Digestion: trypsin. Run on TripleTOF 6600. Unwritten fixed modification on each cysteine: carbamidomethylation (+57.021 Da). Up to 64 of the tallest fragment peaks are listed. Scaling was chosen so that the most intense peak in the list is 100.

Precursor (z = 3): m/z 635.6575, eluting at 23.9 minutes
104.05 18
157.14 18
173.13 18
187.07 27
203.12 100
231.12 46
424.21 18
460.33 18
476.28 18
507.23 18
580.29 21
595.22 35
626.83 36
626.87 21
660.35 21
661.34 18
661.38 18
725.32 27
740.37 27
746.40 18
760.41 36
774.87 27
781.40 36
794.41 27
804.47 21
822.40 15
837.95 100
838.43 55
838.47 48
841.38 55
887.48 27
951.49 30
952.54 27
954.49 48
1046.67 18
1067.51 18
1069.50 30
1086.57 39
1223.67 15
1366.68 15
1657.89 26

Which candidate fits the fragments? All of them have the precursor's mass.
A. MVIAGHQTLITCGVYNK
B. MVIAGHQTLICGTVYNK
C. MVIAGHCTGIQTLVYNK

The answer is MVIAGHQTLITCGVYNK, option A. Matched b and y ions per candidate: 13 for A, 11 for B and 5 for C.

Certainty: very high, 99%
Assignments:
m/z 203.12: a_2
m/z 837.95: y_15++
m/z 841.38: y_7
m/z 838.43: b_8
m/z 954.49: y_8
m/z 231.12: b_2
m/z 781.40: y_14++
m/z 951.49: b_9
m/z 887.48: y_16++
m/z 740.37: y_6
m/z 1657.89: y_15-NH3
m/z 580.29: y_5
m/z 424.21: y_3
m/z 476.28: b_9++
m/z 104.05: imm M
m/z 1067.51: y_9